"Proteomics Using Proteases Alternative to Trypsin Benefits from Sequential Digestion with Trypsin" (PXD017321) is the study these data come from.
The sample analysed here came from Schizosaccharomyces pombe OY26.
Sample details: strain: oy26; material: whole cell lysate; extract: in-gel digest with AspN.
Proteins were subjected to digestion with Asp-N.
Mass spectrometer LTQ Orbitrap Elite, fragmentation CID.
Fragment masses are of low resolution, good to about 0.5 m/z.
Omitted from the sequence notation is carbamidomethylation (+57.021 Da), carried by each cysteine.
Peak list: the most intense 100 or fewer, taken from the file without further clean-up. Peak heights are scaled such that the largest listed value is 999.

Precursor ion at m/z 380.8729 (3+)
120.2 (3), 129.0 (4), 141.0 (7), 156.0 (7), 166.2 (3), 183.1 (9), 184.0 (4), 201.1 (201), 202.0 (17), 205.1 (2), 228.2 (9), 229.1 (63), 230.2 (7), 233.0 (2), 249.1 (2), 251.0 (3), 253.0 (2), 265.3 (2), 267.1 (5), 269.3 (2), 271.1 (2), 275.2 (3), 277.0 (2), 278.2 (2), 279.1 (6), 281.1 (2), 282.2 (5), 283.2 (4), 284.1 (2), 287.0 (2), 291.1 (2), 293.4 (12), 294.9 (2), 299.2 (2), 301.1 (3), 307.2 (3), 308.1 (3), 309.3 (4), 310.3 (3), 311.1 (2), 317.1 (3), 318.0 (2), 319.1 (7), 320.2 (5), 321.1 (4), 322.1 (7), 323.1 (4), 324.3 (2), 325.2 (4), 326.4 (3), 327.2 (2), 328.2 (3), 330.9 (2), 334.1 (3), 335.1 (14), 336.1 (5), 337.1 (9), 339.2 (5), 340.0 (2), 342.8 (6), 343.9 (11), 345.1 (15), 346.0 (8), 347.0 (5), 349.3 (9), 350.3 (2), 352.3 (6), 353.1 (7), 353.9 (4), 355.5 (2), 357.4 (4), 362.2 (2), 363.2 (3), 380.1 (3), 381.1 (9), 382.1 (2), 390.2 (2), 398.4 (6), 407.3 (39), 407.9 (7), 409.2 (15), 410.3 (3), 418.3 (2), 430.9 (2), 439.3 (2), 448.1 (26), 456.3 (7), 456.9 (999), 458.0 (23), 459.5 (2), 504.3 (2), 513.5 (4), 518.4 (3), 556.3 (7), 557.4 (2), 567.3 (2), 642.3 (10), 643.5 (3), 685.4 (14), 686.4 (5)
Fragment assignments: 456.9 is y7^2+ | 201.1 is a2 | 229.1 is b2 | 407.3 is y6^2+
Candidates:
1) DIVKEFSRF: confident, 99%
Theoretical neutral mass: 1139.5975 Da
Mass error: -0.6 ppm
Matched intensity: 73%
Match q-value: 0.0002
From protein: Actin-related protein 3 (act2, P32390)
Location: 250-258
Species: Schizosaccharomyces pombe